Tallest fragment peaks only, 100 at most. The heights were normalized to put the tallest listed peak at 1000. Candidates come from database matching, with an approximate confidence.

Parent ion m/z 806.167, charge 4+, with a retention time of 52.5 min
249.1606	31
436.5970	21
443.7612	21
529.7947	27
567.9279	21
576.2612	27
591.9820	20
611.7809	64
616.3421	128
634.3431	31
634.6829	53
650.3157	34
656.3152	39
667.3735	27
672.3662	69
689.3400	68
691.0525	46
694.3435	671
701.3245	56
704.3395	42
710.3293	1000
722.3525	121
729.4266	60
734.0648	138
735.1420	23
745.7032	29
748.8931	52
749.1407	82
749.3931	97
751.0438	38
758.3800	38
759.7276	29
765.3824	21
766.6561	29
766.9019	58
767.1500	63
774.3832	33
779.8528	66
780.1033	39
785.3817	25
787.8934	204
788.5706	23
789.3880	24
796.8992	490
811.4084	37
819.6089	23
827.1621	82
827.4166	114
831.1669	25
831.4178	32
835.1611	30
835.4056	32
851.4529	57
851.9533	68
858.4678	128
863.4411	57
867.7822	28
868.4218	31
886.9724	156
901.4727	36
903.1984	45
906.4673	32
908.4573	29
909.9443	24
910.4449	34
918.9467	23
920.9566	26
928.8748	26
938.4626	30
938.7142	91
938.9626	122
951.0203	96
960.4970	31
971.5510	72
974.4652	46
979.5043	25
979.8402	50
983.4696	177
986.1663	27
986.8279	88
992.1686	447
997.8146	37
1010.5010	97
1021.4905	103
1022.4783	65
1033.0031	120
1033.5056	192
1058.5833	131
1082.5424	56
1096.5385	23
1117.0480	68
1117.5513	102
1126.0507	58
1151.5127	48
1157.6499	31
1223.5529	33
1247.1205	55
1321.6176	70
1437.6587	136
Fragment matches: 616.3421: y5, 729.4266: y6 +L, 858.4678: y7 +E, 971.5510: y8 +I, 1058.5833: y9 +S, 529.7947: y9²⁺, 1157.6499: y10 +V, 851.4529: y15²⁺, 886.9724: y16²⁺ +A, 951.0203: y17²⁺ +K, 667.3735: y18³⁺ +V, 691.0525: y19³⁺ +A, 734.0648: y20³⁺ +E, 863.4411: y24³⁺, 748.8931: y28⁴⁺, 1022.4783: b11, 1151.5127: b12 +E, 576.2612: b12²⁺, 611.7809: b13²⁺ +A, 1321.6176: b14 +V, 811.4084: b17²⁺ +KAT, 868.4218: b18²⁺ +N, 918.9467: b19²⁺ +T, 983.4696: b20²⁺ +E, 1033.0031: b21²⁺ +V, 1082.5424: b22²⁺ +V, 1126.0507: b23²⁺ +S, 751.0438: b23³⁺, 1247.1205: b25²⁺ +IE, 992.1686: b29³⁺, 909.9443: b19-H2O²⁺, 910.4449: b19-NH3²⁺, 974.4652: b20-H2O²⁺, 1117.0480: b23-H2O²⁺, 1117.5513: b23-NH3²⁺, 749.1407: y28⁴⁺ 13C, 749.3931: y28⁴⁺ 13C2, 851.9533: y15²⁺ 13C, 1033.5056: b21²⁺ 13C
Peptide candidates: {"TGAGPHIMAADEAVKATNTEVVSIELPRDTK": 0.99}
Modified residues: none
Formula: C137H229N39O48S
Calculated monoisotopic mass: 3220.6398 Da
Explained intensity: 40%
Stretches of unproven order: T1-A3, G4-I7, M8-D11, P27-D29, T30-K31

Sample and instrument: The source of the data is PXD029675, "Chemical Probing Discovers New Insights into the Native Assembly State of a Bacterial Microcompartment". The sample analysed here came from Salmonella enterica subsp. enterica serovar Typhimurium str. LT2. Peptides were generated by digestion with trypsin. Recorded with CID fragmentation (instrument: Orbitrap Fusion Lumos).